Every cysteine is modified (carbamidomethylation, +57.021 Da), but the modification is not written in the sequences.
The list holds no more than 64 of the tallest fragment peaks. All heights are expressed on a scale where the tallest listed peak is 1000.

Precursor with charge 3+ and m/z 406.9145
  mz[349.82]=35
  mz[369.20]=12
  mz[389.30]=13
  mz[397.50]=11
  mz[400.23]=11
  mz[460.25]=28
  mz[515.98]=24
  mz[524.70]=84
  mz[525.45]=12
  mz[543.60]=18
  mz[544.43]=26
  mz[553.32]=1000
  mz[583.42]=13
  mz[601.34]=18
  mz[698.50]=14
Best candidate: IGESIK[Label:13C(6)15N(2)]DVLTK[Label:13C(6)15N(2)] [0.99]
Share of listed intensity explained: 88%
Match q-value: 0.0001
From protein: Uncharacterized protein (NWMN_0585, A0A0H3KET4)
Neutral mass: 1217.722 Da
Order not shown by the fragments: S4-K11
Peak assignments:
| m/z | ion |
|---|---|
| 460.25 | y8^2 |
| 515.98 | y9-18^2 |
| 524.70 | y9^2 |
| 544.43 | y10-18^2 |
| 553.32 | y10^2 |

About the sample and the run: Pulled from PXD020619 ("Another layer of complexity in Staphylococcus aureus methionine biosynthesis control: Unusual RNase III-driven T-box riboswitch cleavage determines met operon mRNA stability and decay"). Sample origin: Staphylococcus aureus subsp. aureus str. Newman. Cleaved with trypsin. Note that fragmentation was by CID. MS2 resolution: low (0.5 m/z tolerance).